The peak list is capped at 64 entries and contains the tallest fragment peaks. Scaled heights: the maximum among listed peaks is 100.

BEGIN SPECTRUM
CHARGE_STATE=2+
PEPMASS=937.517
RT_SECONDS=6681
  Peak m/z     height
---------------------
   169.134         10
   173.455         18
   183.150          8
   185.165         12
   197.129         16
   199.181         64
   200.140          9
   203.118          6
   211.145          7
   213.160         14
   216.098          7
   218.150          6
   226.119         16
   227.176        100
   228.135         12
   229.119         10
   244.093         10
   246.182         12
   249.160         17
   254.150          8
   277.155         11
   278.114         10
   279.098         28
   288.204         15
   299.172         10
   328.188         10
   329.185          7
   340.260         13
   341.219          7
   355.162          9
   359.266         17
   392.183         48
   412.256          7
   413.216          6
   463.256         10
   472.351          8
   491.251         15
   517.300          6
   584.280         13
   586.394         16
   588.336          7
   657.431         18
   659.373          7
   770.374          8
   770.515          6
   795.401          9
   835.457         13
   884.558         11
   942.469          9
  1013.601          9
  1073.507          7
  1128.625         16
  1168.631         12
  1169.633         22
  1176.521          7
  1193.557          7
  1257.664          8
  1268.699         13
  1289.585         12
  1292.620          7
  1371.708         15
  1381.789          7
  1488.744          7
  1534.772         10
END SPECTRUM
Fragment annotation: a2 = 199.181, b2 = 227.176, y2 = 246.182, internal NLA = 299.172, b3 = 340.260, internal NIL = 341.219, y3 = 359.266, internal LANI = 412.256, internal NLAN = 413.216, y4 = 472.351, y5 = 586.394, y6 = 657.431, y7 = 770.515, y8 = 884.558, y9 = 1013.601, y10 = 1128.625, y11 = 1257.664, y12 = 1371.708, y13 = 1534.772
Putative IDs: {"ILIYNEDENLANILVK": "99%"}
PTMs: none
Elemental formula: C85H140N20O27
Monoisotopic mass: 1873.0197 Da
Matched intensity: 40%
Bond coverage: 13 of 15
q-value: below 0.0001
Protein match: Threonine/alanine tRNA ligase second additional domain protein (HMPREF0397_2077, D5RFU2)
Position in protein: 285-300
Looks chimeric with: YDLVIVGGGPAGLAAAVEAK (2+, m/z 936.02): y2 = 218.150, b2 = 279.098, b3 = 392.183, b4 = 491.251, y5 = 517.300, y6 = 588.336, y7 = 659.373, y14 = 1168.631

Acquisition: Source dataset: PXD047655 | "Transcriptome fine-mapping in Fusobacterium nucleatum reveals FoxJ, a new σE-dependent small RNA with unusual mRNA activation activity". Species: Fusobacterium nucleatum subsp. nucleatum ATCC 23726. Recorded for this sample: strain: ATCC 23726; material: cells; genome: NZ_CP028109.1. The sample was digested using trypsin. The instrument was Orbitrap Fusion, and the fragmentation method was HCD.